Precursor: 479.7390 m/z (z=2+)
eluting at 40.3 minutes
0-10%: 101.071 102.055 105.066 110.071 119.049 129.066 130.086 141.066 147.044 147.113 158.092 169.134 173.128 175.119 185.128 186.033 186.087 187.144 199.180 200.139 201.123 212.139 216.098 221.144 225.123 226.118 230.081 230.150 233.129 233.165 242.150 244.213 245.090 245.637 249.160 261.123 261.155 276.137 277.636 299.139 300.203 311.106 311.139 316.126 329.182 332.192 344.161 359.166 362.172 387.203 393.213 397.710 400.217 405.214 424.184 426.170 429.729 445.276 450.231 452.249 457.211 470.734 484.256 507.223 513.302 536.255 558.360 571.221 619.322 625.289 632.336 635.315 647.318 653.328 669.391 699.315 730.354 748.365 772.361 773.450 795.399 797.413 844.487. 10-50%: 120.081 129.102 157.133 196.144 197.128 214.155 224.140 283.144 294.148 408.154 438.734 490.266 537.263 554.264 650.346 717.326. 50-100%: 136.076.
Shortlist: {"QLYPYM[Oxidation]K": "very strong, 99%"}
Molecular formula: C45H67N9O12S; Share of listed intensity explained: 54%; Cleavages seen: 5 of 6; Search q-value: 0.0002; Precursor neutral mass: 957.463 Da
Interpreted peaks: 101.071 = a1, 129.102 = y1-18, 130.086 = y1-17, 136.076 = imm Y, 147.113 = y1, 214.155 = a2, 224.140 = b2-18, 225.123 = b2-17, 230.150 = y2-64, 233.129 = int. YP-28, 242.150 = b2, 245.637 = y4-64^2+, 261.123 = int. YP, 276.137 = y2-18, 277.636 = y4^2+, 294.148 = y2, 311.106 = int. YM[Oxidation], 359.166 = y5^2+, 387.203 = b3-18, 393.213 = y3-64, 405.214 = b3, 424.184 = int. YPY, 457.211 = y3, 470.734 = parent-18^2+, 484.256 = b4-18, 490.266 = y4-64, 536.255 = y4-18, 554.264 = y4, 571.221 = int. YPYM[Oxidation], 647.318 = b5-18, 653.328 = y5-64, 717.326 = y5, 748.365 = b6-64

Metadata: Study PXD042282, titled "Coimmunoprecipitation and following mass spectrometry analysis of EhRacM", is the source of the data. Sample origin: Entamoeba histolytica HM-1:IMSS. Proteolytic enzyme: trypsin. Measurements were performed with Orbitrap Fusion Lumos as the instrument.